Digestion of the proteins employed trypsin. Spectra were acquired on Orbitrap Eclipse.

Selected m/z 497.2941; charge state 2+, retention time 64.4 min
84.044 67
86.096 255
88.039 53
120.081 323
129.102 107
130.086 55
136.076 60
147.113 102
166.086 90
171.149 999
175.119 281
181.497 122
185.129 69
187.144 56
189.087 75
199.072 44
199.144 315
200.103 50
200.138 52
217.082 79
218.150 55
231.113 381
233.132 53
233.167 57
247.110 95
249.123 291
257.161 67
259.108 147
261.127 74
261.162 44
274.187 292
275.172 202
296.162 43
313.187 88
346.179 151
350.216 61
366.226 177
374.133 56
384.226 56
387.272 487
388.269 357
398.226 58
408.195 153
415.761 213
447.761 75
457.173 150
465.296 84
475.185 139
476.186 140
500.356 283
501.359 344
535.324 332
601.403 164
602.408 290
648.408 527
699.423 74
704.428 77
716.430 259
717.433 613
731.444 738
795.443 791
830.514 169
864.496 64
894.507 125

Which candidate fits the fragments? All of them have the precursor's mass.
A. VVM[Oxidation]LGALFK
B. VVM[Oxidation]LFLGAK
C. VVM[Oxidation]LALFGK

Selected: B, VVM[Oxidation]LFLGAK.

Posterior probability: 0.99
Peak assignments: 86.096 immonium L/I | 120.081 immonium F | 129.102 y1-H2O+ | 130.086 y1-NH3+ | 147.113 y1+ | 171.149 a2+ | 199.144 b2+ | 200.138 y2-H2O+ | 218.150 y2+ | 257.161 y3-H2O+ | 275.172 y3+ | 346.179 b3+ | 366.226 y7-CH4SO++ | 398.226 y7++ | 408.195 M[Oxidation]LF internal | 415.761 y8-CH4SO++ | 447.761 y8++ | 465.296 precursor-CH4SO++ | 535.324 y5+ | 648.408 y6+ | 731.444 y7-CH4SO+ | 795.443 y7+ | 830.514 y8-CH4SO+ | 894.507 y8+
Probable co-eluting peptide: EFDTLIVR, charge 2, m/z 496.77; its peaks: 175.119 y1+ | 274.187 y2+ | 387.272 y3+ | 500.356 y4+ | 601.403 y5+ | 716.430 y6+